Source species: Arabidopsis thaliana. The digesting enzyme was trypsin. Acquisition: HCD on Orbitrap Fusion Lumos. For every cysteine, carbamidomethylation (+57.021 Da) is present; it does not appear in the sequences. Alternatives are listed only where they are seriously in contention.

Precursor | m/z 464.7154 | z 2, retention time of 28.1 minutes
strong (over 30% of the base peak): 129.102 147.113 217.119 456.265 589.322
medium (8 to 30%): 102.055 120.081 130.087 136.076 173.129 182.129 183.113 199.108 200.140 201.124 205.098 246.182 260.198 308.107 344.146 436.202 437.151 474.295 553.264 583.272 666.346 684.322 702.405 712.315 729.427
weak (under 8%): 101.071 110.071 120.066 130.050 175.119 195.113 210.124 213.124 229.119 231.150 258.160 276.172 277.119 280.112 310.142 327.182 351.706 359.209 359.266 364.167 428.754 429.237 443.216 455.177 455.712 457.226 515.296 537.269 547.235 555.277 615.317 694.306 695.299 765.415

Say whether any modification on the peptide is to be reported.
No modification to report.

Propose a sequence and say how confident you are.
KFCFEPT (98%)

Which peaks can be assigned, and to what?
102.055: y1-H2O
120.066: y1
120.081: immonium F
199.108: y2-H2O
217.119: y2
258.160: b2-H2O
276.172: b2
436.202: b3
437.151: internal CFE
455.177: internal FCF
455.712: prec-H2O++
555.277: a4
583.272: b4
684.322: a5
694.306: b5-H2O
712.315: b5

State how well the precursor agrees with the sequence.
The theoretical m/z is 464.7153, which gives an error of +0.2 ppm.